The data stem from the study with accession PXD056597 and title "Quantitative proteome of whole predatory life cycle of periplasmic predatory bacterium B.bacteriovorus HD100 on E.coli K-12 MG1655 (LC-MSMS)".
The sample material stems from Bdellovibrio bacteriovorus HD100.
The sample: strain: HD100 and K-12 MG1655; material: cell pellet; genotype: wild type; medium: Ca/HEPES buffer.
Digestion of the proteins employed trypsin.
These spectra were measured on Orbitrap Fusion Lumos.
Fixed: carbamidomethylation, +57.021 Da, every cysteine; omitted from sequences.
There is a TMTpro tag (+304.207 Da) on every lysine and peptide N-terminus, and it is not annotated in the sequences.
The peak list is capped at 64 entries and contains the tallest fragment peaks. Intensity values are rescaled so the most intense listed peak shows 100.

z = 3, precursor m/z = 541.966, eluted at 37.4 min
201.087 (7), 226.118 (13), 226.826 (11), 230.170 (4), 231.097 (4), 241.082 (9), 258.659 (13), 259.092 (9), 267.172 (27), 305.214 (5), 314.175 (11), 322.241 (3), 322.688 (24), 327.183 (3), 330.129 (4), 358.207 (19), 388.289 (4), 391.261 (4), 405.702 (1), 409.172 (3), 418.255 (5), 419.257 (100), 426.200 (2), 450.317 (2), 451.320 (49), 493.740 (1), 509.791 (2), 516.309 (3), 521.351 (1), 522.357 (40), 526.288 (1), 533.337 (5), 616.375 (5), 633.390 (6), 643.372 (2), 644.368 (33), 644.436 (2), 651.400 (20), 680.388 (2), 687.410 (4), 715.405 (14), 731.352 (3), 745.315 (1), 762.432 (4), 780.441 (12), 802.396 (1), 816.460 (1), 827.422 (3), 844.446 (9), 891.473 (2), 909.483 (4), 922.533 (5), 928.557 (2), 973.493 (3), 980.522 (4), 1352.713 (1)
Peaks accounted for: 451.32 = y1, 522.36 = y2, 651.40 = y3, 780.44 = y4, 909.48 = y5, 980.52 = y6, 419.26 = b1, 516.31 = b2, 644.37 = b3, 715.41 = b4, 844.45 = b5, 973.49 = b6, 633.39 = y3-H2O, 762.43 = y4-H2O, 891.47 = y5-H2O, 827.42 = b5-NH3, 391.26 = a1, 616.38 = a3, 687.41 = a4, 201.09 = int AE, 226.12 = int PQ, 231.10 = int EE-CO, 241.08 = int EE-H2O, 259.09 = int EE, 330.13 = int AEE, 426.20 = int PQAE, 305.21 = whole tag
Peptide: NPQAEEEAK
Assignment confidence: high
Formula: C57[13C]14H116N14[15N]4O24 | Intensity explained: 70% | Bond coverage: 8 of 8 | Observed mass: 1622.876 Da | Residues the ladder does not order: none